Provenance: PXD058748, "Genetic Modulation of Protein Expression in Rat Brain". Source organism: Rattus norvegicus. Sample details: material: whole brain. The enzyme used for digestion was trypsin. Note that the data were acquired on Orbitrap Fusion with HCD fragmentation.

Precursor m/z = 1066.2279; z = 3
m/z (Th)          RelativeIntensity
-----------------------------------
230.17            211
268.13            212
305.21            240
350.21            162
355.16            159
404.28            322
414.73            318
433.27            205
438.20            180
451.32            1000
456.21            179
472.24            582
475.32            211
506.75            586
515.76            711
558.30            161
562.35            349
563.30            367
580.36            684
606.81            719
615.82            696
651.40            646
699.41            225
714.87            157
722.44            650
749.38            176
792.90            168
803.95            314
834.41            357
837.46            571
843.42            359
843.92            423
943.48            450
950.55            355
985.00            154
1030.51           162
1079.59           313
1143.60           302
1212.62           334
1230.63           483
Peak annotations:
mz,ion
451.32,y1
580.36,y2
651.40,y3
722.44,y4
837.46,y5
950.55,y6
1079.59,y7
404.28,b1
475.32,b2
562.35,b3
699.41,b4
350.21,b4^2+
414.73,b5^2+
943.48,b6
472.24,b6^2+
1030.51,b7
515.76,b7^2+
1143.60,b8
1230.63,b9
615.82,b9^2+
714.87,b11^2+
506.75,b7-H2O^2+
563.30,b8-H2O^2+
1212.62,b9-H2O
606.81,b9-H2O^2+
749.38,b12-H2O^2+
792.90,b13-H2O^2+
843.42,b14-H2O^2+
305.21,cleaved tag
843.92,b14-H2O^2+ isotope
ID: [+304.2071]-VASHEDSLSPTSSTLSTLELDAAEK[+304.2071]
Certainty: 99%
Competing matches: none
Molecular formula: C124[13C]14H228N30[15N]4O51; Calculated monoisotopic mass: 3195.6644 Da; Share of listed intensity explained: 86%; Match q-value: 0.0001; Protein match: Myocardin related transcription factor B (Mrtfb, A0A8I6GJE3); Protein positions: 574-598; Observed mass: 3195.662 Da